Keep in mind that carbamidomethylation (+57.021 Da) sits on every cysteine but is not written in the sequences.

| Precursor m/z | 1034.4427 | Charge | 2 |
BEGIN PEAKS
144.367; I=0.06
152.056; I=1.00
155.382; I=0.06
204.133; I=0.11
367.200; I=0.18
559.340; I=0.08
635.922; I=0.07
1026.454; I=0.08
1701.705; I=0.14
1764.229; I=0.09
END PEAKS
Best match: [Gln->pyro-Glu]-QRPDYLENEADEEEYGK
Estimated confidence: 0.60
Precursor neutral mass: 2066.871 Da
Ion assignments:
BEGIN PEAKS
144.367; I=0.06 <unassigned>
152.056; I=1.00 <unassigned>
155.382; I=0.06 <unassigned>
204.133; I=0.11 <y(2)>
367.200; I=0.18 <y(3)>
559.340; I=0.08 <unassigned>
635.922; I=0.07 <unassigned>
1026.454; I=0.08 <unassigned>
1701.705; I=0.14 <b(14)>
1764.229; I=0.09 <unassigned>
END PEAKS

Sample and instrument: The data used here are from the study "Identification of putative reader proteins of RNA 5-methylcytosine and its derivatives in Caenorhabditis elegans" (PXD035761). Species of origin: Caenorhabditis elegans. The sample: material: whole worm lysate, RNA bait pulldown; time: gravid adult; medium: NGM plates with E. coli HB101. Peptides were produced with trypsin as the protease. Acquired on Q Exactive. The software merged each recognised isotope cluster into one peak at charge 1.